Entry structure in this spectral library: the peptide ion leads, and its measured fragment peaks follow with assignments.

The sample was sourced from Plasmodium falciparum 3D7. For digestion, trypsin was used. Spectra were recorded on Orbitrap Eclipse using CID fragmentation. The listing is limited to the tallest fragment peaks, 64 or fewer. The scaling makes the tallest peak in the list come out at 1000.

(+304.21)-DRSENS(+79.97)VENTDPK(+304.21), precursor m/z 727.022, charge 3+
274.690/16 (y2++)
388.288/14
392.250/12 (a1)
396.712/34 (b4++)
420.242/47 (b1)
451.320/36 (y1)
453.734/28 (b5++)
488.244/126 (b6-H3PO4++)
523.781/26
530.361/11 (y2-H2O)
537.778/178 (b7-H3PO4++)
547.370/42
548.373/1000 (y2)
602.300/101 (b8-H3PO4++)
650.805/12
651.288/94 (b8++)
659.321/57 (b9-H3PO4++)
663.399/64 (y3)
677.888/15
678.393/56
679.688/14
682.357/20
682.686/48
700.366/37
700.839/25
707.740/13
708.310/60 (b9++)
709.845/24 (b10-H3PO4++)
715.014/21
715.344/42
749.830/48 (b10-H2O++)
758.353/100
758.848/190
764.447/39 (y4)
766.858/13
767.359/718 (b11-H3PO4++)
776.366/17
807.341/79 (b11-H2O++)
807.838/92 (b11-NH3++)
816.347/481 (b11++)
831.424/32 (y12-H3PO4++)
878.490/69 (y5)
880.413/21 (y12++)
889.439/11 (b5-NH3)
926.459/12
951.968/13
952.463/18
953.970/28
960.476/31
960.974/72
962.979/85
975.475/20 (b6-H3PO4)
989.523/16 (y6-H2O)
1007.532/61 (y6)
1009.964/14
1011.969/19
1074.551/16 (b7-H3PO4)
1106.600/31 (y7)
1203.590/11 (b8-H3PO4)
1373.573/11
1378.588/11
1516.685/12
1533.706/51 (b11-H3PO4)
1631.685/14 (b11)
Est. probability: 99%